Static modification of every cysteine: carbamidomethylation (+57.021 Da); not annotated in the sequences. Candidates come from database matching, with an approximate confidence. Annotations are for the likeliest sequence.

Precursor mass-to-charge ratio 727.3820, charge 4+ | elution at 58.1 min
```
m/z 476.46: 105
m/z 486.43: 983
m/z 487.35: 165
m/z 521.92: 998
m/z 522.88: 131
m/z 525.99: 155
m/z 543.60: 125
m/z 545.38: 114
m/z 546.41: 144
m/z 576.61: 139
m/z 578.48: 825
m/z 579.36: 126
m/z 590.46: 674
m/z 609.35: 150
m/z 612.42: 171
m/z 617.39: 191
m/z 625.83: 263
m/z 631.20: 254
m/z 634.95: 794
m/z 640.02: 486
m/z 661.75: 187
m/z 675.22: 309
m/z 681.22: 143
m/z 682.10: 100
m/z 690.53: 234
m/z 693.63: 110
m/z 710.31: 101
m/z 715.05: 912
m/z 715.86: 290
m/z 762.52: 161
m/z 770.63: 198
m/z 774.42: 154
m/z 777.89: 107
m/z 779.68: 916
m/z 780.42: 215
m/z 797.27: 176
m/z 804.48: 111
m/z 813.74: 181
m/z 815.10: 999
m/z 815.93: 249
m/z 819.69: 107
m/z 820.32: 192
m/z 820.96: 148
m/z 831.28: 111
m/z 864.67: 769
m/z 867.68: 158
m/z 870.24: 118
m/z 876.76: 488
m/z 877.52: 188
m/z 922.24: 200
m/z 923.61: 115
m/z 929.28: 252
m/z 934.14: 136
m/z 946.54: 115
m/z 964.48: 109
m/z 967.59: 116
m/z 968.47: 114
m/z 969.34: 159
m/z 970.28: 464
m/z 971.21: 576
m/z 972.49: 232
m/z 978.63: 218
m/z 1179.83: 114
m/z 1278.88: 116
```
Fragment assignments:
- 815.10: y15²⁺
- 521.92: y10²⁺
- 486.43: y9²⁺
- 779.68: y14²⁺
- 715.05: y13²⁺
- 578.48: y11²⁺
- 634.95: y12²⁺
- 864.67: y16²⁺
- 590.46: b10²⁺
- 971.21: y9
- 876.76: b15²⁺
- 640.02: b11²⁺
- 929.28: y17²⁺
- 525.99: b9²⁺
- 820.96: y22³⁺
- 546.41: b5 or y4
- 1278.88: b11
Likeliest peptide: VPLHVFTQQEVAECIIAPAGSIHFSR
Reliability: 0.99
Alternative assignments: none in contention
PTMs: only the fixed ones | Elemental formula: C131H204N36O37S | Monoisotopic mass: 2905.4909 Da | Source protein: rRNA adenine N(6)-methyltransferase (Tb10.70.3680, Q38BN0) | Residues: 315-340 | Organism: Trypanosoma brucei

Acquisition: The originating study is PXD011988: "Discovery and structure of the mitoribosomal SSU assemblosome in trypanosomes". The biological material was derived from Trypanosoma brucei brucei TREU927. The sample: strain: TREU927; material: affinity-purified mitoribosomal small subunit assembly intermediate. Protease used: trypsin. Spectra were acquired on LTQ Orbitrap Elite. Fragment m/z values are accurate only to about 0.5.